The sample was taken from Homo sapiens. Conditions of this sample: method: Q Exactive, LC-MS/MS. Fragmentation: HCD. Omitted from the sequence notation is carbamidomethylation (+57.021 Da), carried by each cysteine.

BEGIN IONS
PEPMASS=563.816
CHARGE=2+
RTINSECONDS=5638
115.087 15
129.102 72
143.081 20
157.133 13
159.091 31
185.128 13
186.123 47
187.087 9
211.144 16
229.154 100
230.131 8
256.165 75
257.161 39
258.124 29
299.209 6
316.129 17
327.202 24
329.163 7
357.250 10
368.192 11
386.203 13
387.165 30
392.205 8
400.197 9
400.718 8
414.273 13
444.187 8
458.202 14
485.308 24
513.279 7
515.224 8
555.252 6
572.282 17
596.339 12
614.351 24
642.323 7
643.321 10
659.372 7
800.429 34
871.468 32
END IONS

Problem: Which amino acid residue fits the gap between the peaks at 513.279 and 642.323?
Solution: They sit 129.044 apart, and that matches glutamate (E) (residue mass 129.043).

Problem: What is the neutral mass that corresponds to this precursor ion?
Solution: That works out to 1125.617 Da: (m/z − 1.00728) × 2.

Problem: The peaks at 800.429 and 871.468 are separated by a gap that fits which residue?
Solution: Peak-to-peak difference 71.039; matches alanine (A), residue mass 71.037.

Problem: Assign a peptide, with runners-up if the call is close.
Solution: AAIAWEAGKPL
ID confidence: 0.99
Not ruled out: -

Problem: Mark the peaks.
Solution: y2 at 229.154 | b3 at 256.165 | int GK at 186.123 | int AGK at 257.161 | y7 at 800.429 | y8 at 871.468 | immonium W at 159.091 | int AWE at 387.165 | int AW at 258.124 | y5 at 485.308 | y6 at 614.351 | b4 at 327.202 | b2 at 143.081 | int WE at 316.129 | y2-H2O at 211.144 | a2 at 115.087 | int AWEA at 458.202 | y4 at 414.273 | int AI at 185.128 | int EAGK at 386.203 | int AI-CO at 157.133 | y6-H2O at 596.339 | y3 at 357.250 | y7 2+ at 400.718 | y7-NH3 2+ at 392.205 | int AW-CO at 230.131 | int WEAG at 444.187 | b6 at 642.323 | b5 at 513.279 | a4 at 299.209

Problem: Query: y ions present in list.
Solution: y2, y3, y4, y5, y6, y7 and y8.

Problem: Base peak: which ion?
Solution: The peak at m/z 229.154 is the ion y2, which here means the last 2 residues (PL), charge 1+.

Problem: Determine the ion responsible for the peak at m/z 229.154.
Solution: It is y2 at m/z 229.154: the last 2 residues (PL), charge 1+.

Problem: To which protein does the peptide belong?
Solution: All-trans-retinol dehydrogenase [NAD(+)] ADH4 (ADH4, P08319), residues 12 to 22.